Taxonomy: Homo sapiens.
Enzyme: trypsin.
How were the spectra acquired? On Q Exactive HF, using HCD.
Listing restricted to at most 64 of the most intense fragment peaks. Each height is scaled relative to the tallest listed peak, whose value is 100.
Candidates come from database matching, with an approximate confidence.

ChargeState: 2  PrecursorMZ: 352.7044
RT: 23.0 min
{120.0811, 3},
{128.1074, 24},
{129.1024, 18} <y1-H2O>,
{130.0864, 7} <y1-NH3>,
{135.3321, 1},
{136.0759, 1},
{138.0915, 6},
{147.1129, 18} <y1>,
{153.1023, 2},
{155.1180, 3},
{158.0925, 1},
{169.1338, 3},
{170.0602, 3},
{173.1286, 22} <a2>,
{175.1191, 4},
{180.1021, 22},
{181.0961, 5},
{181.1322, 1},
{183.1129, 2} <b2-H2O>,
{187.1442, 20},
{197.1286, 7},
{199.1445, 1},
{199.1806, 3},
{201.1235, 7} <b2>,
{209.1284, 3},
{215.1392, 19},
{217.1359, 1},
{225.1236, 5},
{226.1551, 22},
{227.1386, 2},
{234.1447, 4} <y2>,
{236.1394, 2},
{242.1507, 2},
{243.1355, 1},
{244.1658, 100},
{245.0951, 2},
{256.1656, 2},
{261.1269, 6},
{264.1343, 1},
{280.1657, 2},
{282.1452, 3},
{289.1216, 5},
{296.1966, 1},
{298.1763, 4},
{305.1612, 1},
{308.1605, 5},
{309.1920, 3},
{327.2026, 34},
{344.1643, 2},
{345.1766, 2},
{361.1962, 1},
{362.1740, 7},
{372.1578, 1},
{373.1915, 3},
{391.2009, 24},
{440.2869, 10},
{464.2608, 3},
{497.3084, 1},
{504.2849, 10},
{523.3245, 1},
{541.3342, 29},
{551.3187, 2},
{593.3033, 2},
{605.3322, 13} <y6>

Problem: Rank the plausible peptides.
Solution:
1) VTGNVSK - 0.95

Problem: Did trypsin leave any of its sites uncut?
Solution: Count: 0.

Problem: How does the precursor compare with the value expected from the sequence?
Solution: The m/z calculates to 352.7005, so the error is +11.0 ppm.